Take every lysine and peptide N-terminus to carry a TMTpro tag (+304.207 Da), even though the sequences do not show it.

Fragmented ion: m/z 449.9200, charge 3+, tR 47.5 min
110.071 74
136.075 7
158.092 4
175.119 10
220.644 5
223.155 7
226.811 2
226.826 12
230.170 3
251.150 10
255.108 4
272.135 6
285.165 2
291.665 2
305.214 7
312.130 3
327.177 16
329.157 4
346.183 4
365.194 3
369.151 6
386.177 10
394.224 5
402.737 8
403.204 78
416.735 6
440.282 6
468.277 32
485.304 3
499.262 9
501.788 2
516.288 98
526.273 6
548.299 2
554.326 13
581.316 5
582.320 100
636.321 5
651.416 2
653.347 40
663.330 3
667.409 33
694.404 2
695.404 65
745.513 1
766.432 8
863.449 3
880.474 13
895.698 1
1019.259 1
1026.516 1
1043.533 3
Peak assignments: y1 = 175.119 | y3 = 346.183 | y4 = 403.204 | y5 = 516.288 | y6 = 653.347 | y6++ = 327.177 | y7 = 766.432 | y8 = 880.474 | b1 = 468.277 | b2 = 582.320 | b3 = 695.404 | b4++ = 416.735 | b6++ = 501.788 | y1-NH3 = 158.092 | y2-NH3 = 272.135 | y3-NH3 = 329.157 | y4-NH3 = 386.177 | y5-NH3 = 499.262 | y6-NH3 = 636.321 | y8-NH3 = 863.449 | a1 = 440.282 | a2 = 554.326 | a3 = 667.409 | internal LH-CO = 223.155 | internal LH = 251.150 | internal NLH = 365.194 | immonium H = 110.071 | immonium Y = 136.075 | cleaved tag = 305.214
Putative IDs:
#1 YNLHLGGNR (confidence 99%)
Modified residues: only the fixed ones
Theoretical neutral mass: 1346.7380 Da
Matched intensity: 89%
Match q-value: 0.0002
Stretches of unproven order: G7-N8

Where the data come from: Proteins were subjected to digestion with trypsin. Acquired on Orbitrap Fusion Lumos.